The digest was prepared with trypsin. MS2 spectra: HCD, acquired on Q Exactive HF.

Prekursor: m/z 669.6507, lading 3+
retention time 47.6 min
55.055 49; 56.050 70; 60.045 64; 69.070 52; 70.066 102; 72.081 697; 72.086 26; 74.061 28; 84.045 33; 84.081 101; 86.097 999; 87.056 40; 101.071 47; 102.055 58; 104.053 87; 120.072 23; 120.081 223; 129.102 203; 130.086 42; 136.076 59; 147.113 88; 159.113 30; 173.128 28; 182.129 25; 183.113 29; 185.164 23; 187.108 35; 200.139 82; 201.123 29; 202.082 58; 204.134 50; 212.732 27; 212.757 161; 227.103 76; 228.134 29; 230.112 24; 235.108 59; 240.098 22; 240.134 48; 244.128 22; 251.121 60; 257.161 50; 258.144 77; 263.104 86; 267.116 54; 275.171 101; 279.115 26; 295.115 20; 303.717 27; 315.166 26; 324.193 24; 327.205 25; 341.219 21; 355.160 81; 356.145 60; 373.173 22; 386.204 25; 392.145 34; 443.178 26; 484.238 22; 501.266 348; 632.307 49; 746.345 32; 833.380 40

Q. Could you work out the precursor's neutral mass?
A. Neutral mass: 2005.930 Da; formula: (m/z − 1.00728) × 3.

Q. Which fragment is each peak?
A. 147.11 = y(1) +K, 74.06 = y(1)^2+, 275.17 = y(2) +Q, 501.27 = y(4) +PE, 632.31 = y(5) +M, 833.38 = y(7) +SN, 263.10 = b(2) +FD, 392.15 = b(3) +E, 746.35 = b(6) +KPE, 129.10 = y(1)-H2O, 130.09 = y(1)-NH3, 257.16 = y(2)-H2O, 258.14 = y(2)-NH3, 386.20 = y(3)-H2O, 484.24 = y(4)-NH3, 235.11 = a(2), 159.11 = internal SV-CO, 173.13 = internal IS-CO, 183.11 = internal IS-H2O, 187.11 = internal SV, 201.12 = internal IS, 202.08 = internal SN, 227.10 = internal PE, 315.17 = internal ISN, 355.16 = internal PEQ, 356.15 = internal PEE, 373.17 = internal DEK, 443.18 = internal PEES, 60.05 = immonium S, 70.07 = immonium P, 72.08 = immonium V, 84.05 = immonium E-H2O, 84.08 = immonium K-NH3, 86.10 = immonium L/I, 87.06 = immonium N, 101.07 = immonium Q, 102.06 = immonium E, 104.05 = immonium M, 120.08 = immonium F

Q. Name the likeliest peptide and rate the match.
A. FDEKPEESVISNMPEQK 99%

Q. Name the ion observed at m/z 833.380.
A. m/z 833.380 corresponds to y(7), i.e. the last 7 residues (SNMPEQK), charge 1+.

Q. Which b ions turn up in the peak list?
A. b2, b3 and b6.